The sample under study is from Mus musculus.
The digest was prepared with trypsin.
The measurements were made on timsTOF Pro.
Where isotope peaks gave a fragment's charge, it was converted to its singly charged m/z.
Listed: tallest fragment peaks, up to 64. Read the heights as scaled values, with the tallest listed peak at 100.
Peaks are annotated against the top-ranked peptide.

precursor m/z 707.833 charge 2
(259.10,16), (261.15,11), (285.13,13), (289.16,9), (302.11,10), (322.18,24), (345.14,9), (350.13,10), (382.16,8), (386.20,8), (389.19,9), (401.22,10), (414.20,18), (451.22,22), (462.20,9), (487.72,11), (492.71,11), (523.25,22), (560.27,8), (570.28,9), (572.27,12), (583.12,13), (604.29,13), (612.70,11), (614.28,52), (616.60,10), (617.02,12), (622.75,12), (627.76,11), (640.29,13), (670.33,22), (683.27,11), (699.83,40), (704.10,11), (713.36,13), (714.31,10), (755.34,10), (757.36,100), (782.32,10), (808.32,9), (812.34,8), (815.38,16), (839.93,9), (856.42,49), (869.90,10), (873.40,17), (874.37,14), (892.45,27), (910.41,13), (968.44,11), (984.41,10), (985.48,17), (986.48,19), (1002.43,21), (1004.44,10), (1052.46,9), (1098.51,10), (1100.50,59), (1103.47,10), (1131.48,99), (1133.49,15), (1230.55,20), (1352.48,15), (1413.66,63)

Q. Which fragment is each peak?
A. 289.16 -> y2 +NR; 523.25 -> y4 +YA; 670.33 -> y5 +F; 757.36 -> y6 +S; 856.42 -> y7 +V; 985.48 -> y8 +E; 1100.50 -> y9 +D; 968.44 -> y8-NH3; 640.29 -> b7-H2O; 986.48 -> y8 isotope

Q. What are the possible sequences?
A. GGSIDEVSFYANR (firm)

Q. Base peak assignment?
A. The m/z 757.36 peak is y6, meaning the last 6 residues (SFYANR), charge 1+.